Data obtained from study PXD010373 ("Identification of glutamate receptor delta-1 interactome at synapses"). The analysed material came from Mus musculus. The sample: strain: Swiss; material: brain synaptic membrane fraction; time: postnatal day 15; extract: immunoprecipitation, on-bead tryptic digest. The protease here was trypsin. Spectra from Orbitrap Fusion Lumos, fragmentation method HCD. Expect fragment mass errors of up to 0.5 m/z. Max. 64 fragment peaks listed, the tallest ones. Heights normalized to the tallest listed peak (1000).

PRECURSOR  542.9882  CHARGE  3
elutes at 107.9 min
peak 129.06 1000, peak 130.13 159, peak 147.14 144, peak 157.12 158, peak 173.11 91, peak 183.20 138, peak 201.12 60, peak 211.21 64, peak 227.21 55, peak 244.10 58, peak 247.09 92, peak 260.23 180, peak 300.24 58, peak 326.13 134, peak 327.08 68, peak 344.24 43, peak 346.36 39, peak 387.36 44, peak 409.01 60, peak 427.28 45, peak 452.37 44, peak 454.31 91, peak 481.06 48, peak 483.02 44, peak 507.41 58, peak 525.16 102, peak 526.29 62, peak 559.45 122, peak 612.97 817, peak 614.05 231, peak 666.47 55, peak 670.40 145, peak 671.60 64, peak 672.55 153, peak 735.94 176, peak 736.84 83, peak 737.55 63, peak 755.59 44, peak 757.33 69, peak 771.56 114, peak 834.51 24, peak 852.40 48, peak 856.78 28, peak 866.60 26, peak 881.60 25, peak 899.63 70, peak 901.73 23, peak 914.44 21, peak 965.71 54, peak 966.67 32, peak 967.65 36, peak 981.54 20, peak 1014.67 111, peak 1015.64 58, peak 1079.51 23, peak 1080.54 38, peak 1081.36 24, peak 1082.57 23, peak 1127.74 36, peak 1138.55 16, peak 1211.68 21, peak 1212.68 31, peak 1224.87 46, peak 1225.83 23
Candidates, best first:
* GVMDPLDKVLSVLIK: 99%
Mass error: +0.1 ppm; Explained intensity: 57%; Bond coverage: 11 of 14; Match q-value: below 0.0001; Protein: Bridge-like lipid transfer protein family member 1 (Bltp1, A2AAE1); Protein positions: 4971-4985; Taxon: Mus musculus; Residues the ladder does not order: G1-V2, S11-L13
Assigned peaks: 129.06 a2 or y1-H2O, 147.14 y1, 157.12 b2, 260.23 y2, 454.31 y4-H2O, 559.45 y5, 612.97 y11²⁺, 670.40 y12²⁺, 672.55 y6, 735.94 y13²⁺, 771.56 y7, 881.60 y8-H2O, 899.63 y8, 1014.67 y9, 1015.64 y9+i, 1127.74 y10, 1138.55 b11-NH3, 1224.87 y11, 1225.83 y11+i